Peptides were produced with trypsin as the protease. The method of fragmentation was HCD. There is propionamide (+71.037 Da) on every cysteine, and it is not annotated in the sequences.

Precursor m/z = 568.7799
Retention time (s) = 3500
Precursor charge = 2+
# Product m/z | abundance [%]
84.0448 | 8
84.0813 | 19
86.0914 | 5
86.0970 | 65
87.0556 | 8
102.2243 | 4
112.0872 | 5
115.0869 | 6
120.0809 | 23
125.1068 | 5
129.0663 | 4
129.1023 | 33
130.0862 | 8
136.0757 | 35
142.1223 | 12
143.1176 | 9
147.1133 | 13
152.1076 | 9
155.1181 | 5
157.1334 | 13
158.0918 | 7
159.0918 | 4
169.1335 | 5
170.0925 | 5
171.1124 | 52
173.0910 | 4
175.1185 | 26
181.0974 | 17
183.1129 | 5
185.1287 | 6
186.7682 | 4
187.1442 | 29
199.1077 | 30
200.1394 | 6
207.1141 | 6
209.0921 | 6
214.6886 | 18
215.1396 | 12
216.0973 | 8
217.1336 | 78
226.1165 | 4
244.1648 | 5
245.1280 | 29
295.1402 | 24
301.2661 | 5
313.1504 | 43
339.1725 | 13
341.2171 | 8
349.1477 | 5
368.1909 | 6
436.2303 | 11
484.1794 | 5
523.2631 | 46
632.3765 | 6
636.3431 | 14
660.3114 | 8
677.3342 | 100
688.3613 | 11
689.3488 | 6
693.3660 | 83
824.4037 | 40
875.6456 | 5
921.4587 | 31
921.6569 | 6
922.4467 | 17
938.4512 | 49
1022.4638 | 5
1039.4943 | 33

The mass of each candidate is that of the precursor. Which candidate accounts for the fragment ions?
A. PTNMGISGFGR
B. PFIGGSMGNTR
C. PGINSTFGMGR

A fits best. A count of matched b and y ions gives 10 for A, 3 for B and 2 for C.

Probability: 0.99
Annotation: y7 693.3660, L/I immonium 86.0970, a2 171.1124, y9 938.4512, y5 523.2631, b3 313.1504, y8 824.4037, y10 1039.4943, b2 199.1077, y1 175.1185, b3-H2O 295.1402, F immonium 120.0809, b2-H2O 181.0974, y6 636.3431, y4 436.2303, internal-TN 216.0973, N immonium 87.0556, y1-NH3 158.0918, y10-NH3 1022.4638, R-NH3 immonium 112.0872, internal-SGFG 349.1477, b5-NH3 484.1794